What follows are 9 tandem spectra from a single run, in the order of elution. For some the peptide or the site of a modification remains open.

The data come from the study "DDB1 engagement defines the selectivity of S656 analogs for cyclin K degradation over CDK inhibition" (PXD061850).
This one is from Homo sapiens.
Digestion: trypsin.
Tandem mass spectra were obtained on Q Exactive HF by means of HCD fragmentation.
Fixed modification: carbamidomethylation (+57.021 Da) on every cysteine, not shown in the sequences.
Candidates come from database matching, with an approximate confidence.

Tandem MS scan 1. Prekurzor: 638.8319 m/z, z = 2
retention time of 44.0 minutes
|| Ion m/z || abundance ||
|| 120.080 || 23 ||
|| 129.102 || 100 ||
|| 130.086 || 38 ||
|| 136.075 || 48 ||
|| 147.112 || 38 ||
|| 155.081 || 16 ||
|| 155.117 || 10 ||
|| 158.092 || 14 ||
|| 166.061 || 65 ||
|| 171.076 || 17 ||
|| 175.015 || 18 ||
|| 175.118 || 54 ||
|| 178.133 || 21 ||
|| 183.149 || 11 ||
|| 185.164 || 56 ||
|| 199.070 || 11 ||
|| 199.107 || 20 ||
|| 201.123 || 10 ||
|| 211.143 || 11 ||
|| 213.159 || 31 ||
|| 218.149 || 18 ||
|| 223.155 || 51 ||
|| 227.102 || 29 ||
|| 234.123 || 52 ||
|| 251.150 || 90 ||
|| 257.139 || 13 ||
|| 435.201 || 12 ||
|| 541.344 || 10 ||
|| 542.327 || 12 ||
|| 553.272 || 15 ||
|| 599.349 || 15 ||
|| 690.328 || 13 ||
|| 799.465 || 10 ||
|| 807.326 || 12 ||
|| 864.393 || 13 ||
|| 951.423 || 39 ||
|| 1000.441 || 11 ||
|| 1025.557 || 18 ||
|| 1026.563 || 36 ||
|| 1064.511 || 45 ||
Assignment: unidentified

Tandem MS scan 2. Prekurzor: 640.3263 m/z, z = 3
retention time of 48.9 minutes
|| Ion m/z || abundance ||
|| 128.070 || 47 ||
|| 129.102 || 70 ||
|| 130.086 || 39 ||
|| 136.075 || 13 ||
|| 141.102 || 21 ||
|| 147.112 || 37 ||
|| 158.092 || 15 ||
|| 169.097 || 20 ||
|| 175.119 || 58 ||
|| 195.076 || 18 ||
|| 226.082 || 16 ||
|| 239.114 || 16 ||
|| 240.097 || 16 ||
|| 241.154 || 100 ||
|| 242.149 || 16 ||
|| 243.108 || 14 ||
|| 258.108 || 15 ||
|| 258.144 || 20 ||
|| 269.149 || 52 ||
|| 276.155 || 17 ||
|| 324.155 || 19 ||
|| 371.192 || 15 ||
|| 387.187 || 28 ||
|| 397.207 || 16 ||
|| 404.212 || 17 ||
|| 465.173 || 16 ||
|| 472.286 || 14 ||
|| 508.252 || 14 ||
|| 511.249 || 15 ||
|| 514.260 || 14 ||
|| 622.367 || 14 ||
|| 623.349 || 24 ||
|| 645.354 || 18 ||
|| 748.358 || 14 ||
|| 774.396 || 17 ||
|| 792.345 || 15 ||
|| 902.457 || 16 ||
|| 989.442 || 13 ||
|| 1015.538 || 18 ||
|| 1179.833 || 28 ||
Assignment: (+26)-LEQNQQHLQELQQEK [probable]
Peak annotations: y1-H2O at 129.102; y1-NH3 at 130.086; y1 at 147.112; internal EQ-H2O at 240.097; a2 at 241.154; internal LQ at 242.149; internal QN at 243.108; internal EQ at 258.108; y2-H2O at 258.144; b2 at 269.149; y2 at 276.155; internal LQE at 371.192; y3-NH3 at 387.187; b3 at 397.207; y3 at 404.212; internal HLQE at 508.252; b4 at 511.249; y4-H2O at 514.260; y5 at 645.354; y6 at 774.396; y7 at 902.457; y8 at 1015.538

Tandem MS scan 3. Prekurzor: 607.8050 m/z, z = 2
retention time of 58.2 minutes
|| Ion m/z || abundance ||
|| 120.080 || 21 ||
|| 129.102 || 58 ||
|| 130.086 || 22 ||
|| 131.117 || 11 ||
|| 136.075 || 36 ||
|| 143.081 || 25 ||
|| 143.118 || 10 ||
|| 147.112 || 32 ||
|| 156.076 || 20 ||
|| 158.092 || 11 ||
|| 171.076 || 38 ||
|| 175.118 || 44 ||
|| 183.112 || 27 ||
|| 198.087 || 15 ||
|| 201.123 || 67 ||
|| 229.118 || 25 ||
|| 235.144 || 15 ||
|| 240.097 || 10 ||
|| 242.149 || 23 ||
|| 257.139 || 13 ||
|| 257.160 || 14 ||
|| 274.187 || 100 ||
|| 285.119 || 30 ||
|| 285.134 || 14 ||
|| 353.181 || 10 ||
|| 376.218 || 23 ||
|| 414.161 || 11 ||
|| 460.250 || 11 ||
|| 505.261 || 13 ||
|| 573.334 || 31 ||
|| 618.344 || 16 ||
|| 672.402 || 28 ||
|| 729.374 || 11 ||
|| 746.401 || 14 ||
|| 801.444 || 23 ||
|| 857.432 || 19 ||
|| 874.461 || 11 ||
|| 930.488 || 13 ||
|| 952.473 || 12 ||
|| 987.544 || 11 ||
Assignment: (+26)-SGNEEVLADVR [probable]
Peak annotations: a2 at 143.081; y1-NH3 at 158.092; b2 at 171.076; y1 at 175.118; internal EV-CO at 201.123; internal EV at 229.118; y2-NH3 at 257.160; y2 at 274.187; b3 at 285.119; b4 at 414.161; y4 at 460.250; y5 at 573.334; y6 at 672.402; y7 at 801.444; y8 at 930.488

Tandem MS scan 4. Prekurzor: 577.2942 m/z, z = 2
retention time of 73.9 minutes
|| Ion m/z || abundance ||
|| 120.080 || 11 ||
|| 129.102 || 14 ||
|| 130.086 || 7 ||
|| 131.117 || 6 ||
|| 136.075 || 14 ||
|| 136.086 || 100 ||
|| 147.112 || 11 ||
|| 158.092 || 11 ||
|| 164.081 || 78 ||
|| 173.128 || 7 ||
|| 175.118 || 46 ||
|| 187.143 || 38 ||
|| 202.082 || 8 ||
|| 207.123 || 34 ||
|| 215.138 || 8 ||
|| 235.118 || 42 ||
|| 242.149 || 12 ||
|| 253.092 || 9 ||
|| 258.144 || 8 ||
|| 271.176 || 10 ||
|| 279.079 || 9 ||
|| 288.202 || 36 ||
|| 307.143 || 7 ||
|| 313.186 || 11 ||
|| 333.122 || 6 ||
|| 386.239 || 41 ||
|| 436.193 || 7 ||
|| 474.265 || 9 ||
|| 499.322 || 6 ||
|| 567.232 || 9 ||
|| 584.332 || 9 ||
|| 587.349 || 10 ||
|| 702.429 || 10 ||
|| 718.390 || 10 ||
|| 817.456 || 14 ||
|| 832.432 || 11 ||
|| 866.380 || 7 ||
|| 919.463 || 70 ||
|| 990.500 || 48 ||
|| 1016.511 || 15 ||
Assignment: (+26)-HASNMLGELR [probable]
Peak annotations: a1 at 136.086; y1-NH3 at 158.092; b1 at 164.081; y1 at 175.118; internal SN at 202.082; a2 at 207.123; b2 at 235.118; y2-NH3 at 271.176; y2 at 288.202; internal SNM at 333.122; b4 at 436.193; y4 at 474.265; b5 at 567.232; y5 at 587.349; y6 at 718.390; y7 at 832.432; b8 at 866.380; y8 at 919.463; y9 at 990.500

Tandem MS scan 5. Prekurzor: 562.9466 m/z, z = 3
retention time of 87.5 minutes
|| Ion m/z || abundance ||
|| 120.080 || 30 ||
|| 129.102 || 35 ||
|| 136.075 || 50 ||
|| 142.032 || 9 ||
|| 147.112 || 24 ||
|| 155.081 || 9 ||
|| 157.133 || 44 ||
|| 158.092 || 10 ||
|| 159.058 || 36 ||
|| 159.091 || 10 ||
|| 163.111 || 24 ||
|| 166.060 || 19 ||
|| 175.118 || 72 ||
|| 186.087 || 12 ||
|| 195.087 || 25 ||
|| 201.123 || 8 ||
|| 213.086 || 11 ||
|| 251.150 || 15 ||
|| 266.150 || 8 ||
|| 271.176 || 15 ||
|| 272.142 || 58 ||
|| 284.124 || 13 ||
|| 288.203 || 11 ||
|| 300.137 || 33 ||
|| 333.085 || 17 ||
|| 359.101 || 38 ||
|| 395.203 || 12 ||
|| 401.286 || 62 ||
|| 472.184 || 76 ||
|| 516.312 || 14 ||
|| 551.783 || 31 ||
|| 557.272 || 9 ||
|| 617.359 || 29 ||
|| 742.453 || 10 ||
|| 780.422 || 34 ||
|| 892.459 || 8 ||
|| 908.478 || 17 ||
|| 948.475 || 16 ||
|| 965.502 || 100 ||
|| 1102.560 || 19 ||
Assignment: (+26)-ICGDIHGQYTDLLR [probable]
Peak annotations: Imm-Y at 136.075; y1-NH3 at 158.092; y1 at 175.118; internal GQ at 186.087; internal HG at 195.087; internal IH at 251.150; y2-NH3 at 271.176; a2 at 272.142; y2 at 288.203; b2 at 300.137; internal CGD at 333.085; y3 at 401.286; b4 at 472.184; y4 at 516.312; y9^2 at 551.783; precursor-NH3^3 at 557.272; y5 at 617.359; y6 at 780.422; y7 at 908.478; y8-NH3 at 948.475; y8 at 965.502; y9 at 1102.560

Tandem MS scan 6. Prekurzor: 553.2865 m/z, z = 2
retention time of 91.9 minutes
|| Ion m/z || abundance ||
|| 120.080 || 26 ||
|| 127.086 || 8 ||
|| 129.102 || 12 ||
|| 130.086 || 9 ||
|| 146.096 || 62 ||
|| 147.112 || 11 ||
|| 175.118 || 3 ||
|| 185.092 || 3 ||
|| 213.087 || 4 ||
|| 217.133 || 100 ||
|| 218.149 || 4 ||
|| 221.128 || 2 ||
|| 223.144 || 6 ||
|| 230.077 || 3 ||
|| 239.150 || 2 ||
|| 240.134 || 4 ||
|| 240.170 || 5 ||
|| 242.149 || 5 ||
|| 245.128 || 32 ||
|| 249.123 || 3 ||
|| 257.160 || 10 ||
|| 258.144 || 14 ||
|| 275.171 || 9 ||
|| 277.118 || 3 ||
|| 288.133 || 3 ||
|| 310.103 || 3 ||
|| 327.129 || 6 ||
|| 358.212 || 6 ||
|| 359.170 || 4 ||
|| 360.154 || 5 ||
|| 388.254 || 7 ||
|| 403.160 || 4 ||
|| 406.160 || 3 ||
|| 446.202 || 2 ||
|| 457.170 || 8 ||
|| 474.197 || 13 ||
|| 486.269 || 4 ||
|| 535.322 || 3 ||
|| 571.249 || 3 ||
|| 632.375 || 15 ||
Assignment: (+26)-AFNDPFIQK [probable]
Peak annotations: Imm-F at 120.080; y1-H2O at 129.102; y1-NH3 at 130.086; y1 at 147.112; internal DP-CO at 185.092; internal DP at 213.087; a2 at 217.133; internal ND at 230.077; internal IQ at 242.149; b2 at 245.128; y2-H2O at 257.160; y2-NH3 at 258.144; y2 at 275.171; internal NDP at 327.129; internal PFI at 358.212; b3 at 359.170; internal DPF at 360.154; y3 at 388.254; a4 at 446.202; b4-NH3 at 457.170; b4 at 474.197; internal PFIQ at 486.269; y4 at 535.322; b5 at 571.249; y5 at 632.375

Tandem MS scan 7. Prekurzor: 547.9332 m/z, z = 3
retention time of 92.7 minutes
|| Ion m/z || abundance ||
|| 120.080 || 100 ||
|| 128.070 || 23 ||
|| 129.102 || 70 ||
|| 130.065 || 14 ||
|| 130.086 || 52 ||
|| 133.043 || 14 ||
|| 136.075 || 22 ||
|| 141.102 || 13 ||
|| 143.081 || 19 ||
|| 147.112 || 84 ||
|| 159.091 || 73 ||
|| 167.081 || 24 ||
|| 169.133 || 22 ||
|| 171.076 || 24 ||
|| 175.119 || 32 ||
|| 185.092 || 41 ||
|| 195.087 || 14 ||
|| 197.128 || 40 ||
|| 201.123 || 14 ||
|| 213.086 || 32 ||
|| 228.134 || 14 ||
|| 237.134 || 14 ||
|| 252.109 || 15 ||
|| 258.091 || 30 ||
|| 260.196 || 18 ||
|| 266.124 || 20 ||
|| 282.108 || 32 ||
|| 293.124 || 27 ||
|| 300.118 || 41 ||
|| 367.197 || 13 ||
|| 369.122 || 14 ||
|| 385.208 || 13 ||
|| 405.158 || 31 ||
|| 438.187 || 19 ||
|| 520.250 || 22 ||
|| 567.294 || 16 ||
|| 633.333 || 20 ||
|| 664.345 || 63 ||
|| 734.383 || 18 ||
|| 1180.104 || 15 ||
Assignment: (+26)-EGSIWNHQPCFLK [probable]
Peak annotations: Imm-F at 120.080; a1 at 128.070; y1-H2O at 129.102; y1-NH3 at 130.086; Imm-C(cam) at 133.043; y1 at 147.112; Imm-W at 159.091; a2 at 185.092; internal SI at 201.123; b2 at 213.086; internal NH at 252.109; internal PC at 258.091; y2 at 260.196; internal HQ at 266.124; b3-H2O at 282.108; b3 at 300.118; internal PCF at 405.158; internal WNH at 438.187; y4 at 567.294; y5 at 664.345

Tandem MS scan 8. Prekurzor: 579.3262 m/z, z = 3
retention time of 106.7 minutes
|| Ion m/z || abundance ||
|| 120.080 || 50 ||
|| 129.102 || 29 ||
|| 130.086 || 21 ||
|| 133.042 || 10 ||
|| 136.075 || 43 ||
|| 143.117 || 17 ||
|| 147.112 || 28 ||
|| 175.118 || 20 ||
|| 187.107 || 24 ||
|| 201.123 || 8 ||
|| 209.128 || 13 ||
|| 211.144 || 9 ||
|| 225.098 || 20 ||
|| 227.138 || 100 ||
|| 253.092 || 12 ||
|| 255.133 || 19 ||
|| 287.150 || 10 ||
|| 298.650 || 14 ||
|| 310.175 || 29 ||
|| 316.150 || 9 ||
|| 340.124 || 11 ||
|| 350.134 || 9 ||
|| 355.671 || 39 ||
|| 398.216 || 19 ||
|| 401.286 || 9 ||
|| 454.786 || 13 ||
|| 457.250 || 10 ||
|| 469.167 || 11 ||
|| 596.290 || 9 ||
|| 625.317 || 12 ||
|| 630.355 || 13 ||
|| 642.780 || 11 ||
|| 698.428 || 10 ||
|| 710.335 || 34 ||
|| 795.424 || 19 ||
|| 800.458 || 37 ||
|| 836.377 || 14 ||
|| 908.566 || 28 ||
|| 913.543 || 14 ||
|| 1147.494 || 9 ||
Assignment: (+26)-FRHENIIGINDIIR [uncertain]
Peak annotations: Imm-F at 120.080; y1 at 175.118; b4^2 at 298.650; b5^2 at 355.671; y3 at 401.286; b4 at 596.290; y5 at 630.355; b5 at 710.335; y7 at 800.458; y8 at 913.543

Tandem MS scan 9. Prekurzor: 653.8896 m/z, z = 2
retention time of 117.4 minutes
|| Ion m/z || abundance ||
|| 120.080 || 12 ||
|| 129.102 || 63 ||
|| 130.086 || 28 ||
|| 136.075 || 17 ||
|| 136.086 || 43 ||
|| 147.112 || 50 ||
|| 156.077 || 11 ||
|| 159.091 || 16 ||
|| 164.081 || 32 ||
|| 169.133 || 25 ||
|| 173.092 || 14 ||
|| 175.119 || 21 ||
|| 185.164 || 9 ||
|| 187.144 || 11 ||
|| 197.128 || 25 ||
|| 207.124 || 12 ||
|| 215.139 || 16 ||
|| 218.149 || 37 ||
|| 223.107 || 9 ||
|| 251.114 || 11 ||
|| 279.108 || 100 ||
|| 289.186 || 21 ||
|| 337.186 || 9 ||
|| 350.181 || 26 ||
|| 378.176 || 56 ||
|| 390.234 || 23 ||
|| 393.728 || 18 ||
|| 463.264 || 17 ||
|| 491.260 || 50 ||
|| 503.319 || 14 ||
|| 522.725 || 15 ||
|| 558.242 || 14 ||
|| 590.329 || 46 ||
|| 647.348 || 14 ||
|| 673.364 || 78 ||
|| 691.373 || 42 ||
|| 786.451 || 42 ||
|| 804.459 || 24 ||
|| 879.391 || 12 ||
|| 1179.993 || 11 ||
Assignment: (+26)-HDVIVTIITAAK [probable]
Peak annotations: y1-H2O at 129.102; y1-NH3 at 130.086; a1 at 136.086; y1 at 147.112; b1 at 164.081; internal TA at 173.092; internal TI-CO at 187.144; internal TI-H2O at 197.128; internal TI at 215.139; y2 at 218.149; a2 at 251.114; b2 at 279.108; y3 at 289.186; b6-H2O^2 at 337.186; a3 at 350.181; b3 at 378.176; y4 at 390.234; b7-H2O^2 at 393.728; a4 at 463.264; b4 at 491.260; y5 at 503.319; b5 at 590.329; b6-H2O at 673.364; b6 at 691.373; b7-H2O at 786.451; b7 at 804.459